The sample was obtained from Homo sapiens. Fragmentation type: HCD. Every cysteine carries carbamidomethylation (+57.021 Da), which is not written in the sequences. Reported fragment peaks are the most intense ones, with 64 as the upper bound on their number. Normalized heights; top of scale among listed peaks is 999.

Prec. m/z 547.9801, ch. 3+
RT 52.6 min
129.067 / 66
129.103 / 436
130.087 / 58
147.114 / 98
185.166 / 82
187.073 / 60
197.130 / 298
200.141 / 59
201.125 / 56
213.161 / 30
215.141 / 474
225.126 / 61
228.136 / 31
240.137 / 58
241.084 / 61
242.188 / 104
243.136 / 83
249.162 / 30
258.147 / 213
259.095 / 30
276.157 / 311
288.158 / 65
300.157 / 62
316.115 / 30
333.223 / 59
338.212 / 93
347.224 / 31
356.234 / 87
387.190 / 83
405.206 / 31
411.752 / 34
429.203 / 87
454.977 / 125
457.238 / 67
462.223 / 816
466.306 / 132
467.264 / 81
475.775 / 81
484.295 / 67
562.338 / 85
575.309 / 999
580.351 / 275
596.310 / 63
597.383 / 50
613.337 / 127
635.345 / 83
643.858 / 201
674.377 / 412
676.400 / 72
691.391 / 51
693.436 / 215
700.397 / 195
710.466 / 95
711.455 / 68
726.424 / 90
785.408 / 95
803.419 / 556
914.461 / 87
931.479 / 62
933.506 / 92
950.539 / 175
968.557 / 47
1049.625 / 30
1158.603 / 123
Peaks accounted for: [(147.114, "y1"), (276.157, "y2"), (405.206, "y3"), (462.223, "y4"), (575.309, "y5"), (288.158, "y5^2"), (674.377, "y6"), (803.419, "y7"), (931.479, "y8"), (1158.603, "y10"), (711.455, "b6"), (356.234, "b6^2"), (968.557, "b8"), (129.103, "y1-18"), (130.087, "y1-17"), (258.147, "y2-18"), (387.190, "y3-18"), (785.408, "y7-18"), (914.461, "y8-17"), (457.238, "y8-18^2"), (347.224, "b6-18^2"), (411.752, "b7-17^2"), (950.539, "b8-18"), (475.775, "b8-18^2"), (1049.625, "b9-18"), (185.166, "int(VL-28)"), (187.073, "int(GE)"), (197.130, "int(IT-18)"), (200.141, "int(NL-28)"), (213.161, "int(VL)"), (215.141, "int(IT)"), (228.136, "int(NL)"), (241.084, "int(EE-18)"), (259.095, "int(EE)"), (300.157, "int(LGE)"), (316.115, "int(GEE)"), (429.203, "int(LGEE)")]
Ranking:
1. LITRNLQEVLGEEK (almost certain)
Calculated monoisotopic mass: 1640.9097 Da | Measured neutral mass: 1640.918 Da | Order taken from the database: L1-R4, N5-L6